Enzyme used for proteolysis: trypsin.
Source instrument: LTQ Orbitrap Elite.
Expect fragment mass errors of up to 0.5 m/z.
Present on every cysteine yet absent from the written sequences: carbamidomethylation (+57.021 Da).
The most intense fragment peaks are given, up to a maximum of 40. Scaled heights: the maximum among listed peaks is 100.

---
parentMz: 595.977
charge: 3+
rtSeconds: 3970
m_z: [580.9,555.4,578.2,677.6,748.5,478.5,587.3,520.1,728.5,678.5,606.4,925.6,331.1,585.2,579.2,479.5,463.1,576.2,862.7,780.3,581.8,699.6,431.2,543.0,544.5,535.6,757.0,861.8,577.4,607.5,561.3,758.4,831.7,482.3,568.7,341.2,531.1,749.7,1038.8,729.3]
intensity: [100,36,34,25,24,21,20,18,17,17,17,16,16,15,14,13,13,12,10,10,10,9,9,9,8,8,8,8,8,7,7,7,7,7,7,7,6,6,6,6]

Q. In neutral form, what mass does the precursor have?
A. 1784.909 Da; that is (m/z − 1.00728) times 3.

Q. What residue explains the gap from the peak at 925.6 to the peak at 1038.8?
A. A difference of 113.2 is observed; it matches leucine or isoleucine (L/I), residue mass 113.1.

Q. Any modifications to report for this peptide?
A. No, there is none to report.

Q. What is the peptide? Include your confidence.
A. LNIDENPELAAQFGVR, almost certain, 99%

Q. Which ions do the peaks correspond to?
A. 341.2 [b3], 431.2 [y8++], 478.5 [y4], 520.1 [b9++], 535.6 [y10-H2O++], 544.5 [y10++], 555.4 [b10++], 606.4 [y5], 607.5 [y5 13C], 677.6 [y6], 699.6 [b6], 728.5 [b13++], 748.5 [y7], 757.0 [b14++], 780.3 [y14++], 861.8 [y8], 925.6 [b8], 1038.8 [b9]

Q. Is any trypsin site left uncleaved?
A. None were missed.

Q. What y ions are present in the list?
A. y4, y5, y6, y7, y8, y10 and y14.

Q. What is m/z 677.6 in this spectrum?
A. m/z 677.6 is labelled y6, which refers to the last 6 residues (AQFGVR), charge 1+.